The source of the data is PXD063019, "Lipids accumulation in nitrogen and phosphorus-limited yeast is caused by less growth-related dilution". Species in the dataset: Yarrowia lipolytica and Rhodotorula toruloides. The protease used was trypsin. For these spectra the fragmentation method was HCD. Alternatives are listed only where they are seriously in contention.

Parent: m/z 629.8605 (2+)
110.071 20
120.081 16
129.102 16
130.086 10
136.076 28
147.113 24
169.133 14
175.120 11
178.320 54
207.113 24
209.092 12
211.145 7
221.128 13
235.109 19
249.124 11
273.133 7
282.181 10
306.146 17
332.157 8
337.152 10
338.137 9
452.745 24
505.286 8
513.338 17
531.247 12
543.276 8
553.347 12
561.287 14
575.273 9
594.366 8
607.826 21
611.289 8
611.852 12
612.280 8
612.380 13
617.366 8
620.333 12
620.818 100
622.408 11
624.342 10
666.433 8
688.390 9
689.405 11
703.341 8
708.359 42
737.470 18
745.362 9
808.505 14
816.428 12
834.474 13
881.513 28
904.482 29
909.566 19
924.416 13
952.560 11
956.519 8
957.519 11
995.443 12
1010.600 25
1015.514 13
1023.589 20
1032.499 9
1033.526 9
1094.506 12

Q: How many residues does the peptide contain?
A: 12 amino acid residues.

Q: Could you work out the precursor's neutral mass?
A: 1257.706 Da, i.e. (m/z − 1.00728) × 2.

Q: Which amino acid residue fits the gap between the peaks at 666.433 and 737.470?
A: Gap 71.037: alanine (A), residue mass 71.037.

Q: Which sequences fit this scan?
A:
  FTTTAALGVIHK: very high

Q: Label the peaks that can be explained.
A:
147.113 y1+ +K
553.347 y5+
666.433 y6+ +L
737.470 y7+ +A
808.505 y8+ +A
1010.600 y10+ +TT
249.124 b2+ +FT
129.102 y1-H2O+
130.086 y1-NH3+
221.128 a2+
110.071 immonium H
120.081 immonium F